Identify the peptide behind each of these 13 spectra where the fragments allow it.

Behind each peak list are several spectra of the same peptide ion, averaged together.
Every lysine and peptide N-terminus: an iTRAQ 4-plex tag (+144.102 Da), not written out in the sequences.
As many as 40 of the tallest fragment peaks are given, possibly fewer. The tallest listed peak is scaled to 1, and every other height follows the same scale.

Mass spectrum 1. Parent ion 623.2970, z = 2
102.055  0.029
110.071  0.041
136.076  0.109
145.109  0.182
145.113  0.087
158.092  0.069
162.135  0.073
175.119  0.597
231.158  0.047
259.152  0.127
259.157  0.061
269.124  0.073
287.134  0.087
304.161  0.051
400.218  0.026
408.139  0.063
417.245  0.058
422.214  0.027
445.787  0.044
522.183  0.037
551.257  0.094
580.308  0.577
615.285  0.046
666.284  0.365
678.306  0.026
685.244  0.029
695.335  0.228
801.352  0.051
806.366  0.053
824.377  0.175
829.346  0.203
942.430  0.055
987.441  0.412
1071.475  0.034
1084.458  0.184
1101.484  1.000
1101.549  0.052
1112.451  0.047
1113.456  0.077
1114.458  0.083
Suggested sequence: NYEDYIER (prob. 0.99)
Modified residues: only the fixed ones
Calculated monoisotopic mass: 1244.5795 Da
Assigned peaks: 175.119 y1 | 304.161 y2 | 417.245 y3 | 580.308 y4 | 695.335 y5 | 824.377 y6 | 987.441 y7 | 259.152 b1 | 422.214 b2 | 551.257 b3 | 666.284 b4 | 829.346 b5 | 942.430 b6 | 1071.475 b7 | 158.092 y1-NH3 | 287.134 y2-NH3 | 400.218 y3-NH3 | 678.306 y5-NH3 | 806.366 y6-H2O | 231.158 a1 | 801.352 a5 | 408.139 internal-YED | 102.055 E immonium | 136.076 Y immonium | 145.109 whole tag

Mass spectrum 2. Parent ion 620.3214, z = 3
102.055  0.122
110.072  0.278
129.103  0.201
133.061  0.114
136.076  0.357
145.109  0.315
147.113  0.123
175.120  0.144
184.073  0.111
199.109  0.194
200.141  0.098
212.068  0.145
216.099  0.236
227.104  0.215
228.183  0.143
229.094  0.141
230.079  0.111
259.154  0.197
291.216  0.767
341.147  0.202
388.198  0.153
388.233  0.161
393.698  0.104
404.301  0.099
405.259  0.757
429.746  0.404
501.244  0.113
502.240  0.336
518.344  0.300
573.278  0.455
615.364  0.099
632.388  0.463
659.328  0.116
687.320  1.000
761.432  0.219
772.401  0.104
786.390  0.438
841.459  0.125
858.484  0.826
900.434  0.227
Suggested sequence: NENANVNTPENLNK (prob. 0.99)
Modified residues: only the fixed ones
Calculated monoisotopic mass: 1857.9424 Da
Assigned peaks: 291.216 y1 | 405.259 y2 | 518.344 y3 | 632.388 y4 | 761.432 y5 | 858.484 y6 | 429.746 y6++ | 259.154 b1 | 388.198 b2 | 502.240 b3 | 573.278 b4 | 687.320 b5 | 786.390 b6 | 900.434 b7 | 388.233 y2-NH3 | 615.364 y4-NH3 | 841.459 y6-NH3 | 659.328 a5 | 199.109 internal-TP | 216.099 internal-NT | 227.104 internal-PE | 341.147 internal-PEN | 102.055 E immonium | 145.109 whole tag

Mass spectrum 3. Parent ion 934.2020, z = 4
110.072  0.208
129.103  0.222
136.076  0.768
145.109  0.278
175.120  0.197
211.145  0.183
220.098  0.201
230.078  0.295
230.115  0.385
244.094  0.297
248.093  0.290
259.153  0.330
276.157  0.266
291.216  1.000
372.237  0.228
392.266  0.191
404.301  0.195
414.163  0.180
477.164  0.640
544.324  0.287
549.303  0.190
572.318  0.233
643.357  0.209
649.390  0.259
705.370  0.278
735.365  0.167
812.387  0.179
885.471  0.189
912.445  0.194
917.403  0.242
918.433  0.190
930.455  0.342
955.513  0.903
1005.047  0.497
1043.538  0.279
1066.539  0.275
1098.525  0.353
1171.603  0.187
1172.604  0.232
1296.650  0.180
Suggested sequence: NLANEENTPTAPHLIENQYAAEAPYDEW(ox)TK (prob. 0.60)
Assigned peaks: 291.216 y1 | 392.266 y2 | 1098.525 y7 | 812.387 y19+++ | 259.153 b1 | 372.237 b2 | 705.370 y4-H2O | 110.072 H immonium | 136.076 Y immonium | 145.109 whole tag

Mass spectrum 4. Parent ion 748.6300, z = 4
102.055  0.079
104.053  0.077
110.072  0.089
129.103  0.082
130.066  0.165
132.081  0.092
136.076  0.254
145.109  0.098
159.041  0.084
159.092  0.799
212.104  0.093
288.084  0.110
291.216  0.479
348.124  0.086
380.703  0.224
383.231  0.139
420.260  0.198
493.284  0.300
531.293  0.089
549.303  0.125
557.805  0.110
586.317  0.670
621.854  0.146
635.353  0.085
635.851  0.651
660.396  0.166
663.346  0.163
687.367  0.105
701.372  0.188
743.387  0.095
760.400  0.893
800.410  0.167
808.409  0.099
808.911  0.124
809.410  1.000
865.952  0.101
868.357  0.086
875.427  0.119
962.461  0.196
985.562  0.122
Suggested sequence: NKEPLDEGVMTDLLWSDPNEEK (prob. 0.99)
Modified residues: only the fixed ones
Calculated monoisotopic mass: 2990.4908 Da
Assigned peaks: 291.216 y1 | 420.260 y2 | 549.303 y3 | 663.346 y4 | 760.400 y5 | 380.703 y5++ | 875.427 y6 | 962.461 y7 | 660.396 b3 | 985.562 b6 | 493.284 b6++ | 557.805 b7++ | 586.317 b8++ | 635.851 b9++ | 701.372 b10++ | 809.410 b12++ | 865.952 b13++ | 531.293 y3-H2O | 800.410 b12-H2O++ | 212.104 internal-PN | 348.124 internal-MTD | 102.055 E immonium | 104.053 M immonium | 159.092 W immonium | 145.109 whole tag

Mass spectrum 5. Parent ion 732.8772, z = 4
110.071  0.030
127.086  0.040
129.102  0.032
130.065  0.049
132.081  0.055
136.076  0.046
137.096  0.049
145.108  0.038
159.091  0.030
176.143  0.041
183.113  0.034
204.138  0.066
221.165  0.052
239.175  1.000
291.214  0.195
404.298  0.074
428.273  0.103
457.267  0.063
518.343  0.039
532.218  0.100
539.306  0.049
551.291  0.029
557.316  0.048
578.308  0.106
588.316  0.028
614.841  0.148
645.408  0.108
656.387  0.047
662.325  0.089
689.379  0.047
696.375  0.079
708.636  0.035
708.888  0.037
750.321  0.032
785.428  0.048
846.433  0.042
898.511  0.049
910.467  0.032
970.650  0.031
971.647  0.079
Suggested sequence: NVVS(ph)KDLSDYWNQLLEVEHK (prob. 0.75); NVVSKDLS(ph)DYWNQLLEVEHK (prob. 0.20)
Assigned peaks, taking the likeliest candidate: 291.214 y1 | 428.273 y2 | 557.316 y3 | 656.387 y4 | 785.428 y5 | 898.511 y6 | 539.306 y3-H2O | 457.267 b6-H3PO4++ | 614.841 b9-H3PO4++ | 696.375 b10-H3PO4++ | 846.433 b12-H3PO4++ | 910.467 b13-H3PO4++ | 110.071 H immonium | 136.076 Y immonium | 159.091 W immonium | 145.108 whole tag

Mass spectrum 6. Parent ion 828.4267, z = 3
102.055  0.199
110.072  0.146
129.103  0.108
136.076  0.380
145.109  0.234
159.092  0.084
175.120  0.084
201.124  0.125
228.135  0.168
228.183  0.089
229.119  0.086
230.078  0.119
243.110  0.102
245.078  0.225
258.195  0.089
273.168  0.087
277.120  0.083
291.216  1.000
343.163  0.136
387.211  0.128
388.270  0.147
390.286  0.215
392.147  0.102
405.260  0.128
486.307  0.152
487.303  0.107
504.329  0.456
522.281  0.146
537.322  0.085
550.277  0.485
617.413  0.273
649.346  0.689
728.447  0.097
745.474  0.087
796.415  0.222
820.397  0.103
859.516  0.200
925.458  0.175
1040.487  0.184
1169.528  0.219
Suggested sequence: QNYVFEDELNDLNQINVK (prob. 0.99)
Modified residues: only the fixed ones
Calculated monoisotopic mass: 2482.2584 Da
Assigned peaks: 291.216 y1 | 390.286 y2 | 504.329 y3 | 617.413 y4 | 745.474 y5 | 859.516 y6 | 273.168 b1 | 387.211 b2 | 550.277 b3 | 649.346 b4 | 796.415 b5 | 925.458 b6 | 1040.487 b7 | 1169.528 b8 | 487.303 y3-NH3 | 728.447 y5-NH3 | 522.281 a3 | 201.124 internal-DL-CO | 228.135 internal-LN | 229.119 internal-DL | 230.078 internal-ND | 243.110 internal-NQ | 245.078 internal-ED | 277.120 internal-FE | 343.163 internal-LND | 392.147 internal-FED | 102.055 E immonium | 136.076 Y immonium | 145.109 whole tag

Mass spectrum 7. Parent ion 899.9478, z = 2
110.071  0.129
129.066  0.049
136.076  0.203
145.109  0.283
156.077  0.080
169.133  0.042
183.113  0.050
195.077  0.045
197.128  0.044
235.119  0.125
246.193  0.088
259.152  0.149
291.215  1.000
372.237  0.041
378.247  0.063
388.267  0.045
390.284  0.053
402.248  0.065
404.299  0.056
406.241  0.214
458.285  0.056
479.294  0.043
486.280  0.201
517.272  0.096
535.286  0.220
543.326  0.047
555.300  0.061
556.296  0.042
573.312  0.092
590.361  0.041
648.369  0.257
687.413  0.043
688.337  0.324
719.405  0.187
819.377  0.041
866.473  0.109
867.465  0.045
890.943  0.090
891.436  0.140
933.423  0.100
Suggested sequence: NINSDMNFALEDK (prob. 0.99)
Modified residues: only the fixed ones
Calculated monoisotopic mass: 1797.8811 Da
Assigned peaks: 291.215 y1 | 406.241 y2 | 535.286 y3 | 648.369 y4 | 719.405 y5 | 866.473 y6 | 259.152 b1 | 372.237 b2 | 486.280 b3 | 573.312 b4 | 688.337 b5 | 819.377 b6 | 933.423 b7 | 517.272 y3-H2O | 555.300 b4-H2O | 458.285 a3 | 890.943 precursor-H2O++ | 891.436 precursor-NH3++ | 145.109 whole tag | 556.296 b4-H2O 13C | 867.465 y6 13C

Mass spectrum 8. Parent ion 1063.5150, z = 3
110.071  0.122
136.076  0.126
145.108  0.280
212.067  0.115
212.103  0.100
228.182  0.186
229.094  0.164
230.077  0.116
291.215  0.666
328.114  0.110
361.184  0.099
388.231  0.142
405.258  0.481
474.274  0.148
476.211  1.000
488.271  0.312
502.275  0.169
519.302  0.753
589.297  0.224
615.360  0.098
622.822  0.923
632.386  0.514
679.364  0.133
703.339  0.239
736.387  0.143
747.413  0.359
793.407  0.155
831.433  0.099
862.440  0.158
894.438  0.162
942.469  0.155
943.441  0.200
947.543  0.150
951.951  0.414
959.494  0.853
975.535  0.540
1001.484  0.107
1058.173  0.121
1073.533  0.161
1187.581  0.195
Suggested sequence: SEDINKPGDINNSDDVNNPDDINNK (prob. 0.99)
Modified residues: only the fixed ones
Calculated monoisotopic mass: 3187.5231 Da
Assigned peaks: 291.215 y1 | 405.258 y2 | 519.302 y3 | 632.386 y4 | 747.413 y5 | 862.440 y6 | 959.494 y7 | 1073.533 y8 | 1187.581 y9 | 361.184 b2 | 476.211 b3 | 589.297 b4 | 703.339 b5 | 975.535 b6 | 488.271 b6++ | 622.822 b9++ | 679.364 b10++ | 736.387 b11++ | 793.407 b12++ | 894.438 b14++ | 951.951 b15++ | 1001.484 b16++ | 388.231 y2-NH3 | 502.275 y3-NH3 | 615.360 y4-NH3 | 942.469 y7-NH3 | 943.441 b15-NH3++ | 947.543 a6 | 212.103 internal-NP | 229.094 internal-NN | 328.114 internal-PDD | 145.108 whole tag

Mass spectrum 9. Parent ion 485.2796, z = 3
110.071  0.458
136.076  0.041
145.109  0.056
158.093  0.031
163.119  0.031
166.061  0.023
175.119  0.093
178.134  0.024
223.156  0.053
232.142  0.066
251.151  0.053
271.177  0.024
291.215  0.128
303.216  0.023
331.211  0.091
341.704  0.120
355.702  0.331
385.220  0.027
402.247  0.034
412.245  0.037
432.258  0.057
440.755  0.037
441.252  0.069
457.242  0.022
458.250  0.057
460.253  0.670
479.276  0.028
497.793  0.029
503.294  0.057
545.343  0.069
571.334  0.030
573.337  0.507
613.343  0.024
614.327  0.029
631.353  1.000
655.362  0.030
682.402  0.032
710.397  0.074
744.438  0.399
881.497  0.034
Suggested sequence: SVEIHIGATNIR (prob. 0.99)
Modified residues: only the fixed ones
Calculated monoisotopic mass: 1452.8171 Da
Assigned peaks: 175.119 y1 | 402.247 y3 | 503.294 y4 | 631.353 y6 | 744.438 y7 | 881.497 y8 | 441.252 y8++ | 497.793 y9++ | 232.142 b1 | 331.211 b2 | 460.253 b3 | 573.337 b4 | 710.397 b5 | 355.702 b5++ | 412.245 b6++ | 440.755 b7++ | 158.093 y1-NH3 | 271.177 y2-NH3 | 385.220 y3-NH3 | 613.343 y6-H2O | 614.327 y6-NH3 | 303.216 a2 | 432.258 a3 | 545.343 a4 | 682.402 a5 | 479.276 precursor-H2O+++ | 223.156 internal-IH-CO | 251.151 internal-IH | 110.071 H immonium | 145.109 whole tag

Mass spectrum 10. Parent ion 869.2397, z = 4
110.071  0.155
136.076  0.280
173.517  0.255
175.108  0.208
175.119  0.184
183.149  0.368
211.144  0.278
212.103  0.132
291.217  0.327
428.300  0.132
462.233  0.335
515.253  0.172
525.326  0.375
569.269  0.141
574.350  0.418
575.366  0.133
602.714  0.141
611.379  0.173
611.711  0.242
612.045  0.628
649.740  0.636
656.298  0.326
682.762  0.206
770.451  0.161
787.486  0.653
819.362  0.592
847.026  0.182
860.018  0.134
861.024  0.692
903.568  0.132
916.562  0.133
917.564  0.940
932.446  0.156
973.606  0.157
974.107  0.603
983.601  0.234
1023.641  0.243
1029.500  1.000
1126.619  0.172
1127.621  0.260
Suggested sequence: SQLSVAKKIADFIIVVGDQPIYSSGYSR (prob. 0.90)
Modified residues: only the fixed ones
Calculated monoisotopic mass: 3472.9295 Da
Assigned peaks: 175.119 y1 | 569.269 y5 | 656.298 y6 | 819.362 y7 | 932.446 y8 | 1029.500 y9 | 515.253 y9++ | 787.486 b11++ | 525.326 b11+++ | 861.024 b12++ | 574.350 b12+++ | 917.564 b13++ | 612.045 b13+++ | 974.107 b14++ | 649.740 b14+++ | 1023.641 b15++ | 682.762 b15+++ | 183.149 internal-PI-CO | 211.144 internal-PI | 136.076 Y immonium

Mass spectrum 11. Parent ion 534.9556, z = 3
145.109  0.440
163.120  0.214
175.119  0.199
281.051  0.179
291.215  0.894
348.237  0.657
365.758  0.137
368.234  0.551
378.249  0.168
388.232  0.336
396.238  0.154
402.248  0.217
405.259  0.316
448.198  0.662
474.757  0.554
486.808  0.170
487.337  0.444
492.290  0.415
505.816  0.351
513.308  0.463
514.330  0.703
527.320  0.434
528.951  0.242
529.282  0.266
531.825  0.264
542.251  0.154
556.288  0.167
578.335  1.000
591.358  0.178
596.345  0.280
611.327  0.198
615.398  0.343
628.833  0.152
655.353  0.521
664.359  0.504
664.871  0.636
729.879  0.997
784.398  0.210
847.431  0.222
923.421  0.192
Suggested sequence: MGDKVEYSNK (prob. 0.99)
Modified residues: only the fixed ones
Calculated monoisotopic mass: 1601.8449 Da
Assigned peaks: 291.215 y1 | 405.259 y2 | 492.290 y3 | 655.353 y4 | 784.398 y5 | 578.335 y7++ | 664.359 y9++ | 448.198 b3 | 474.757 b6++ | 556.288 b7++ | 388.232 y2-NH3 | 528.951 precursor-H2O+++ | 529.282 precursor-NH3+++ | 145.109 whole tag | 664.871 y9++ 13C

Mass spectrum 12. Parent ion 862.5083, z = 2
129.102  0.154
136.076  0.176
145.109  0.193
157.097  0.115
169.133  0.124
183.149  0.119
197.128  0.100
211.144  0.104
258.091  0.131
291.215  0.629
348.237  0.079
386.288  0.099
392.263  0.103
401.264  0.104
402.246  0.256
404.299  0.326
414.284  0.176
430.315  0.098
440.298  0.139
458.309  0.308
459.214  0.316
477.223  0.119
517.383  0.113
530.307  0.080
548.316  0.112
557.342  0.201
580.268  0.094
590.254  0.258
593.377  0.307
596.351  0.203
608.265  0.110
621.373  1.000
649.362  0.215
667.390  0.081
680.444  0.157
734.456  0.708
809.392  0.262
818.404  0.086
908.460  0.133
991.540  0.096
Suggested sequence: NMSMPIIIYLIK (prob. 0.99)
Modified residues: only the fixed ones
Calculated monoisotopic mass: 1723.0020 Da
Assigned peaks: 291.215 y1 | 404.299 y2 | 517.383 y3 | 680.444 y4 | 477.223 b3 | 608.265 b4 | 818.404 b6 | 386.288 y2-H2O | 459.214 b3-H2O | 590.254 b4-H2O | 580.268 a4 | 136.076 Y immonium | 145.109 whole tag

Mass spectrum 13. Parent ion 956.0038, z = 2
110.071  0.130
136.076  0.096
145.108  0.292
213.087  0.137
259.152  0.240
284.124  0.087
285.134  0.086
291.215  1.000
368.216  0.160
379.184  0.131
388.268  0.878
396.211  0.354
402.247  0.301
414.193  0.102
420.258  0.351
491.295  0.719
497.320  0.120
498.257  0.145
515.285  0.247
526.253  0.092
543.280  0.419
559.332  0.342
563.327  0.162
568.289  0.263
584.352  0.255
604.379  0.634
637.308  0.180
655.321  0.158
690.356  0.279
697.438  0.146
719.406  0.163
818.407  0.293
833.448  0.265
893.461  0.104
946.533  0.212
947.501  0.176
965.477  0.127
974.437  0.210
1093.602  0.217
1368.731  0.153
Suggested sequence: NHFFQFLNDIAEK (prob. 0.99)
Modified residues: only the fixed ones
Calculated monoisotopic mass: 1909.9930 Da
Assigned peaks: 291.215 y1 | 420.258 y2 | 491.295 y3 | 604.379 y4 | 719.406 y5 | 833.448 y6 | 946.533 y7 | 1093.602 y8 | 1368.731 y10 | 259.152 b1 | 396.211 b2 | 543.280 b3 | 818.407 b5 | 965.477 b6 | 402.247 y2-H2O | 379.184 b2-NH3 | 526.253 b3-NH3 | 368.216 a2 | 515.285 a3 | 285.134 internal-HF | 414.193 internal-NDIA | 110.071 H immonium | 145.108 whole tag

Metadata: Sample species: Plasmodium falciparum. The fragmentation method was HCD.